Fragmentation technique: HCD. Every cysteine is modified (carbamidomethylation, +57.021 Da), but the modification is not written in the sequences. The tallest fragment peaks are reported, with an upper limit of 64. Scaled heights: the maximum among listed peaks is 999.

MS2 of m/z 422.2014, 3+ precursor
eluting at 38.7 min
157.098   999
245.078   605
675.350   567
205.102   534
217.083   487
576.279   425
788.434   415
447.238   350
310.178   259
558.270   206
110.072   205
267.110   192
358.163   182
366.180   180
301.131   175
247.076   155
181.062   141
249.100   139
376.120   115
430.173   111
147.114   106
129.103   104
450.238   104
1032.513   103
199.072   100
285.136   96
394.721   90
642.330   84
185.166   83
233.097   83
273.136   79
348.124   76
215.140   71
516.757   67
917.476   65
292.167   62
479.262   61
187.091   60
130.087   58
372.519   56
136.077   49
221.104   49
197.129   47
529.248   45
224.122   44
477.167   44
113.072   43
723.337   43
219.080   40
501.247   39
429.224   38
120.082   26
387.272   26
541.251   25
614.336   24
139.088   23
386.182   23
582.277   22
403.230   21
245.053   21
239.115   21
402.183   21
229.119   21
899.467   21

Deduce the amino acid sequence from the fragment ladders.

The precursor ion at m/z 422.2014 carries charge 3+, so its neutral mass is 1263.582 Da.

y ladder from the C-terminus, baseline water + proton = 19.018:
y1 147.114: +128.096 = K
y2 310.178: +163.064 = Y
y3 447.238: +137.060 = H
y4 576.279: +129.041 = E
y5 675.350: +99.071 = V
y6 788.434: +113.084 = L/I
y7 917.476: +129.042 = E
y8 1032.513: +115.037 = D
Difference between MH+ and the last y ion: 232.08 = a gap consistent with M + T

b fragments, read from the N-terminus, starting with one proton (1.007):
b2 233.097: +232.090 = a gap consistent with M + T
b3 348.124: +115.027 = D
b4 477.167: +129.043 = E

Sequence with mass gaps: [232.090 Da]DELVEHYK. L stands for leucine or isoleucine, which have the same mass.

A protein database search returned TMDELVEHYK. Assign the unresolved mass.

The gap of 232.090 is TM, calculated 232.088.
The whole peptide comes to 1263.581 Da, against 1263.582 measured.

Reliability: secure, 99%
Fragment matches: 245.078 = internal DE, 675.350 = y5, 205.102 = a2, 217.083 = internal DE-28, 576.279 = y4, 788.434 = y6, 447.238 = y3, 310.178 = y2, 558.270 = y4-18, 110.072 = Imm-H, 267.110 = internal EH, 358.163 = internal DEL, 366.180 = internal VEH, 301.131 = internal HY, 247.076 = internal MD, 249.100 = internal EH-18, 376.120 = internal MDE, 430.173 = internal EHY, 147.114 = y1, 129.103 = y1-18, 450.238 = y7-18^2, 1032.513 = y8, 394.721 = y6^2, 233.097 = b2, 273.136 = internal HY-28, 348.124 = b3, 516.757 = y8^2, 917.476 = y7, 292.167 = y2-18, 479.262 = internal LVEH, 130.087 = y1-17, 136.077 = Imm-Y, 224.122 = y3^2, 477.167 = b4, 219.080 = internal MD-28, 429.224 = y3-18, 582.277 = y9^2, 239.115 = internal EH-28, 229.119 = internal VE, 899.467 = y7-18